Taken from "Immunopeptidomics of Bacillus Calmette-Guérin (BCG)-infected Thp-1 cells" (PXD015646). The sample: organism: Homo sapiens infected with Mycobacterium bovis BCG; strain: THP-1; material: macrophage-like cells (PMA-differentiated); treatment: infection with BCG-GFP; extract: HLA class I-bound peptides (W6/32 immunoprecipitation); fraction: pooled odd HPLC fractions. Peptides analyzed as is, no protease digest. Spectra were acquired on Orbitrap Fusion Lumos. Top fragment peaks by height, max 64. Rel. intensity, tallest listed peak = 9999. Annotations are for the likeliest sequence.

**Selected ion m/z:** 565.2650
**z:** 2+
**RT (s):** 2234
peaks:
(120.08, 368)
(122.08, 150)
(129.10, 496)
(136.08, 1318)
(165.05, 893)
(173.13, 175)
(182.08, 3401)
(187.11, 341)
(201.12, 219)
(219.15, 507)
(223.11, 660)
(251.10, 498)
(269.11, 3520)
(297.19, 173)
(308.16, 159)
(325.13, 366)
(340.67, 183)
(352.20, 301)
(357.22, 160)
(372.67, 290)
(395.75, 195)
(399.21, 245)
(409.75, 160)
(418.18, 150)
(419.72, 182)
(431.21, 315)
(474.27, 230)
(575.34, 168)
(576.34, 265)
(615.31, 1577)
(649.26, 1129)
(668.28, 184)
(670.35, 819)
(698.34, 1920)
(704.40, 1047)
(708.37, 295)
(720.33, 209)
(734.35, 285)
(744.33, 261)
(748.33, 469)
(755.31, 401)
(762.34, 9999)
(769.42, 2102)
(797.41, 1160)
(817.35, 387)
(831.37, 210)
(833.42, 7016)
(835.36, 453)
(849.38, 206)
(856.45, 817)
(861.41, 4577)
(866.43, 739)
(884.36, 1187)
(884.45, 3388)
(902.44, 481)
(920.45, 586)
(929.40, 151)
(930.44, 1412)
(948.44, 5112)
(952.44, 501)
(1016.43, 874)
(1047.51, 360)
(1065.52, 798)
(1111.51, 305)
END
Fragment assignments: 136.08 imm. Y, 173.13 a2, 182.08 y1, 187.11 int VS, 201.12 b2, 251.10 y2-H2O, 269.11 y2, 308.16 b5^2+, 357.22 b3, 372.67 b6-H2O^2+, 431.21 b7^2+, 615.31 b5, 698.34 b6-CH4SO, 734.35 a6, 744.33 b6-H2O, 762.34 b6, 797.41 b7-CH4SO, 833.42 a7, 861.41 b7, 884.45 b8-CH4SO, 920.45 a8, 929.40 y7, 930.44 b8-H2O, 948.44 b8, 952.44 y8-CH4SO, 1016.43 y8
Proposed sequence: ISREEM[Oxidation]VSY
Match confidence: almost certain, 99%
PTMs: oxidation on M6
Elemental formula: C47H76N12O18S
Theoretical neutral mass: 1128.5121 Da
Explained intensity: 73%
Protein match: RAS guanyl-releasing protein 2 (RASGRP2, Q7LDG7)
Neutral mass: 1128.515 Da